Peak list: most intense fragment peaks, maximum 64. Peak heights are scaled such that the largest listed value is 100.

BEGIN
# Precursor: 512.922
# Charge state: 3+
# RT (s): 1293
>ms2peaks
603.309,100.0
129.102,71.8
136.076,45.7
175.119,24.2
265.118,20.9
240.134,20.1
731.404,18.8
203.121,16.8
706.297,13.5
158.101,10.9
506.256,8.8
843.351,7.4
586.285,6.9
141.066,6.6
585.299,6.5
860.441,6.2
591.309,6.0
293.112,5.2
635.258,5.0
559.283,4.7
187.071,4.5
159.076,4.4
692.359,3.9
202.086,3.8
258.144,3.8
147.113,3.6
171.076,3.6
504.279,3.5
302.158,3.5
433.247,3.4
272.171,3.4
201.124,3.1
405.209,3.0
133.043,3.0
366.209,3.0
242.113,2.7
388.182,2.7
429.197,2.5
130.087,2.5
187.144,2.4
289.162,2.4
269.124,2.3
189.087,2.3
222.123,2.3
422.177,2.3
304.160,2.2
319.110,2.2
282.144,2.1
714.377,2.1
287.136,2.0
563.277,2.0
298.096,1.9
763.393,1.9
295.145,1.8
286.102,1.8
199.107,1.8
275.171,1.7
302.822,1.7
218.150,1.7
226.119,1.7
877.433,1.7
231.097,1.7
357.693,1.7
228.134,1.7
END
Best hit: ADSTATINATSAGTQK
Certainty: probable, 90%
Mods: none
Monoisotopic mass: 1535.7427 Da
Explained intensity: 21%
Protein match: Outer membrane protein A (ompA, B4EVD6)
Protein positions: 130-145
Species: Proteus mirabilis
Fragment ions: 129.102 (y1-H2O) | 591.309 (y6) | 187.071 (b2) | 159.076 (a2) | 692.359 (y7) | 258.144 (y2-NH3) | 147.113 (y1) | 504.279 (y5) | 130.087 (y1-NH3) | 763.393 (y8) | 275.171 (y2) | 877.433 (y9)

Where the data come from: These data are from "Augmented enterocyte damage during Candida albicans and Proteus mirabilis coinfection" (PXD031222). Species in the dataset: Candida albicans and Proteus mirabilis HI4320. Experimental condition: strain: HI4320; medium: KBM cell culture medium; treatment: none (unconditioned medium); time: 5 h. Enzyme: trypsin. Acquisition instrument: Q Exactive HF.